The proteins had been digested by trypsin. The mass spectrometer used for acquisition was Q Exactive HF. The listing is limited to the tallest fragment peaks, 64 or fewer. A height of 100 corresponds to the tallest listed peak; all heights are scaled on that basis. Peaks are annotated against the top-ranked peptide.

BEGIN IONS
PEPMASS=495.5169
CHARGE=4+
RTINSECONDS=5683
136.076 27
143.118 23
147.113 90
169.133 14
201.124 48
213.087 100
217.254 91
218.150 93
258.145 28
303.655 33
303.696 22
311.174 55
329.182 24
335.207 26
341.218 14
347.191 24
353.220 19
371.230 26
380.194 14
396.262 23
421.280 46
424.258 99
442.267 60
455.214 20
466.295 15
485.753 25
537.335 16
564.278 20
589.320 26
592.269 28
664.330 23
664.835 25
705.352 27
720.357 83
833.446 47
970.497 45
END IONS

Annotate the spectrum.
147.11 is y1 +K | 218.15 is y2 +A | 347.19 is y3 +E | 589.32 is y5 +LE | 720.36 is y6 +M | 833.45 is y7 +L | 970.50 is y8 +H | 485.75 is y8^2 | 664.33 is y11^2 +DIE | 258.15 is b2 +EK | 371.23 is b3 +L | 442.27 is b4 +A | 201.12 is y2-NH3 | 329.18 is y3-H2O | 353.22 is b3-H2O | 424.26 is b4-H2O | 537.34 is b5-H2O | 213.09 is int PD | 380.19 is int IEH | 455.21 is int PDIE | 592.27 is int PDIEH | 705.35 is int PDIEHL | 664.84 is y11^2 isotope

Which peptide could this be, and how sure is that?
EKLALPDIEHLMLEEAK
Chance of being right: 99%

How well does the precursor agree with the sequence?
Calculated m/z: 495.5184; error: -3.0 ppm.

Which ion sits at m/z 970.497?
The ion y8 accounts for m/z 970.497: the last 8 residues (HLMLEEAK), charge 1+.

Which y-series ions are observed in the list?
y1, y2, y3, y5, y6, y7, y8 and y11.

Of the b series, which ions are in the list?
b2, b3 and b4.